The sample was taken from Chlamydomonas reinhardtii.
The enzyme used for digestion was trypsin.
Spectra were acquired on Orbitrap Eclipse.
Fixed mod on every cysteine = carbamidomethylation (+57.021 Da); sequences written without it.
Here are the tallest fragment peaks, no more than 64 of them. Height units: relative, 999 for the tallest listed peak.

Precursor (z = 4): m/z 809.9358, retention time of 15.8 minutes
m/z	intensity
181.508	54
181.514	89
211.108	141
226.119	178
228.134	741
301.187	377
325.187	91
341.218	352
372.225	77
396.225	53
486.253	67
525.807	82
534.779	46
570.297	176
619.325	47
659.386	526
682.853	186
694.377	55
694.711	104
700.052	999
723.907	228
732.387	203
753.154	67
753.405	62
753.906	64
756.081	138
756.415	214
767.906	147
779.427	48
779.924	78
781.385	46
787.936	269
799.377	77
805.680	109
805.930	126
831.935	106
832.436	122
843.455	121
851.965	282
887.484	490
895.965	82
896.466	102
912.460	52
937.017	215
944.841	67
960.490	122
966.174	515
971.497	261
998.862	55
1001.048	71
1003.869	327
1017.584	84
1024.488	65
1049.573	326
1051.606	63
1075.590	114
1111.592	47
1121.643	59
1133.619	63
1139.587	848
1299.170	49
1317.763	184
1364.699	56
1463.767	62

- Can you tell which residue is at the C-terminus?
  Lysine (K)

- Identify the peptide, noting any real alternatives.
  VQLPM(+15.99)RTEPAPQVAQQEPVAPSRPAAVAPGK
Chance of being right: 99%
Could also be: -

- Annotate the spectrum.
  y3 at 301.187, y4 at 372.225, y11²⁺ at 525.807, y12 at 1121.643, y14 at 1317.763, y14²⁺ at 659.386, y15²⁺ at 723.907, y16²⁺ at 787.936, y17²⁺ at 851.965, y18²⁺ at 887.484, y19²⁺ at 937.017, y20²⁺ at 1001.048, y21²⁺ at 1049.573, y21³⁺ at 700.052, y23²⁺ at 1133.619, y23³⁺ at 756.081, y28³⁺ at 966.174, y29³⁺ at 1003.869, y29⁴⁺ at 753.154, b2 at 228.134, b3 at 341.218, b8 at 971.497, b8²⁺ at 486.253, b9²⁺ at 534.779, b10 at 1139.587, b10²⁺ at 570.297, b12 at 1364.699, b12²⁺ at 682.853, b13 at 1463.767, b13²⁺ at 732.387, b14²⁺ at 767.906, b15²⁺ at 831.935, b16²⁺ at 895.965, b17²⁺ at 960.490, y16-NH3²⁺ at 779.427, y17-NH3²⁺ at 843.455, b2-NH3 at 211.108, b10-CH4SO at 1075.590, a10 at 1111.592, parent-NH3⁴⁺ at 805.680, internal PQ at 226.119, internal PQV at 325.187, internal APQV at 396.225, y29⁴⁺ 13C at 753.405, y23³⁺ 13C at 756.415, y16-NH3²⁺ 13C at 779.924, parent-NH3⁴⁺ 13C at 805.930, b15²⁺ 13C at 832.436, b16²⁺ 13C at 896.466